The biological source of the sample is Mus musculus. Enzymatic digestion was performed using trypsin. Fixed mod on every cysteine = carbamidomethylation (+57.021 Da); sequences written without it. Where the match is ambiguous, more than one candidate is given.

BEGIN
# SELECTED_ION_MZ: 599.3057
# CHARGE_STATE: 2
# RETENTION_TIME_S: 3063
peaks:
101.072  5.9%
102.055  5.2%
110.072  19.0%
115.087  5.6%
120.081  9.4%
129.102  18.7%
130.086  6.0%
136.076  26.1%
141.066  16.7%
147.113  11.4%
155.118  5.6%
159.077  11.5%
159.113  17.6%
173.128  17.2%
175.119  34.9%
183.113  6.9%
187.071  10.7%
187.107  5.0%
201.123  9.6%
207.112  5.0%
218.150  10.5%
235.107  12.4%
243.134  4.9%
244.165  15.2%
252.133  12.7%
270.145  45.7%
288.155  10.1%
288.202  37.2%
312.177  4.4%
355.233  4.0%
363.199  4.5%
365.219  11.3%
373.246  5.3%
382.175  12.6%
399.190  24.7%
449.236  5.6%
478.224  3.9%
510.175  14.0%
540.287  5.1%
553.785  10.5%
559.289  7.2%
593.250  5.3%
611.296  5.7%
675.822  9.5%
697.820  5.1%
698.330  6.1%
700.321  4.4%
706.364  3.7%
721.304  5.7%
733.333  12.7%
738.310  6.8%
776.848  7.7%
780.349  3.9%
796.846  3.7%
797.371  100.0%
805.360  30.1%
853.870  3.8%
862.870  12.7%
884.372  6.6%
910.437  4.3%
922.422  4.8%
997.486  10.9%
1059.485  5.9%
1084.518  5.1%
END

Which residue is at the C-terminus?
That is arginine (R).

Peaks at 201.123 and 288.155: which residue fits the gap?
The distance between the peaks is 87.032, which fits the residue mass of serine (S), 87.032.

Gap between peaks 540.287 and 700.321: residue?
Measured gap 160.034 versus residue mass 160.031: a match to cysteine (C) with carbamidomethylation.

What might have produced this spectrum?
* LSSIPCHDIR (prob. 0.99)

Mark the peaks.
ion	m/z
y6	797.371
b3-18	270.145
y2	288.202
y1	175.119
y6(2+)	399.190
H immonium	110.072
a2	173.128
int. PCHD	510.175
y8	997.486
b3	288.155
b2	201.123
b2-18	183.113
y9	1084.518
y4	540.287
y5	700.321
y6-17	780.349

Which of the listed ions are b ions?
b2 and b3.

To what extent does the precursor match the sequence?
Calculated m/z: 599.3059; error: -0.3 ppm.

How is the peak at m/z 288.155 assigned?
The peak at m/z 288.155 is b3: the first 3 residues (LSS), charge 1+.